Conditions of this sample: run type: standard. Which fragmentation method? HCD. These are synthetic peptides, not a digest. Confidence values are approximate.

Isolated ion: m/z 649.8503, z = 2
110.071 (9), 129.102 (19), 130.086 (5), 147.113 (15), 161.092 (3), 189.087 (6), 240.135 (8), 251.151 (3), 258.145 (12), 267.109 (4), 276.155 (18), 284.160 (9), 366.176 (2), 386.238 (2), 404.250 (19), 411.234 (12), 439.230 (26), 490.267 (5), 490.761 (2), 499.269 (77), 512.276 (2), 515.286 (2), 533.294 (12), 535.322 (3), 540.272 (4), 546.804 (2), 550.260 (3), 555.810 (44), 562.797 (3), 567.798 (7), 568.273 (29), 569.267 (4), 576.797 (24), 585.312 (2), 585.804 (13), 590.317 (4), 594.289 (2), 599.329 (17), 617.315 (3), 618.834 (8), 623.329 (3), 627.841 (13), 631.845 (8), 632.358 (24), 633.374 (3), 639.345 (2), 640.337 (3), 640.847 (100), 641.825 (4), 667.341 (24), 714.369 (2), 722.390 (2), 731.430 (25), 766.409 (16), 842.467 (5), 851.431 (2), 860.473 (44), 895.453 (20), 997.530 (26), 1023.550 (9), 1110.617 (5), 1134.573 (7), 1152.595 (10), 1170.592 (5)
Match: TSLHEVVEKEK
Conf.: 99%
Calculated mass: 1297.6878 Da
Backbone bonds with an ion: 10 of 10
Observed mass: 1297.686 Da
Residues the ladder does not order: none
Interpreted peaks: imm H 110.071, y1-H2O 129.102, y1-NH3 130.086, y1 147.113, a2 161.092, b2 189.087, internal-LH 251.151, y2-H2O 258.145, internal-HE 267.109, y2 276.155, b3-H2O 284.160, internal-HEV 366.176, y3-H2O 386.238, y3 404.250, a4 411.234, b4 439.230, y8-H2O^2 490.267, y8-NH3^2 490.761, y8^2 499.269, b9^2 512.276, y4-H2O 515.286, y4 533.294, y9-H2O^2 546.804, b5-H2O 550.260, y9^2 555.810, b10-H2O^2 567.798, b5 568.273, b10^2 576.797, y10-H2O^2 590.317, y10^2 599.329, y5 632.358, a6 639.345, precursor-H2O^2 640.847, b6 667.341, y6 731.430, b7 766.409, y7-H2O 842.467, y7 860.473, b8 895.453, y8 997.530, b9 1023.550, y9 1110.617, b10-H2O 1134.573, b10 1152.595